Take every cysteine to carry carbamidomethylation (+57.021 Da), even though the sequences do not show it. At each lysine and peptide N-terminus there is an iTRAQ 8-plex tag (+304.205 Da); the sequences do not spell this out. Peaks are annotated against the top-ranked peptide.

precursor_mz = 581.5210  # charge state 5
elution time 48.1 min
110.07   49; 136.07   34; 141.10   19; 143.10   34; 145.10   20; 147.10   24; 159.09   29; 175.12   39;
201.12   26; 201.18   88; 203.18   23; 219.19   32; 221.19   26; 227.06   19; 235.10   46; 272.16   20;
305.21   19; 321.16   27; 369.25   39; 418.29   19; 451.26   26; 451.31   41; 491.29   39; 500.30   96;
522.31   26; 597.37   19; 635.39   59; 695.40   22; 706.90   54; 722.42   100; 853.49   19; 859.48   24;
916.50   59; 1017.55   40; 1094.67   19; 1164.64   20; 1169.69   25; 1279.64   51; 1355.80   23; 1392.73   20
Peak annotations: [(722.42, "y6"), (500.30, "b3(2+)"), (635.39, "y5"), (916.50, "y8"), (706.90, "b7(2+)"), (1279.64, "y11"), (1017.55, "y9"), (369.25, "b1(2+)"), (321.16, "y2-NH3"), (522.31, "y4"), (451.26, "y3"), (1169.69, "b5"), (859.48, "y7"), (272.16, "int. SLA"), (1392.73, "y12"), (1094.67, "b4-H2O"), (305.21, "tag ion")]
Best match: KFDLGQDVIDFTGHSLALYR
Conf.: 99%
Other candidates: none found
Modifications: only the fixed ones; Calculated mass: 2902.5803 Da; Error: -4.0 ppm; Intensity explained: 50%; Cleavages seen: 13 of 19; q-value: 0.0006; Source protein: Rab GDP dissociation inhibitor beta (Gdi2, Q61598); Observed mass: 2902.569 Da; Residues the ladder does not order: F2-D3, L4-G5, Q6-D7, D10-F11, L18-R20

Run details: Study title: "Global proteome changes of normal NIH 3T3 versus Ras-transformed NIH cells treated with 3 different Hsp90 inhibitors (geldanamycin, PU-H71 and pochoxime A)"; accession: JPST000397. Species sampled: Mus musculus. The sample: material: cultured fibroblast cells; time: 24 h treatment; medium: DMEM with 10% fetal bovine serum; mixed in run: normal NIH-3T3 and Ras-transformed NIH-3T3 cells treated with vehicle (DMSO), geldanamycin, PU-H71 or pochoxime A. Protein cleavage by trypsin. MS/MS acquired on TripleTOF 5600.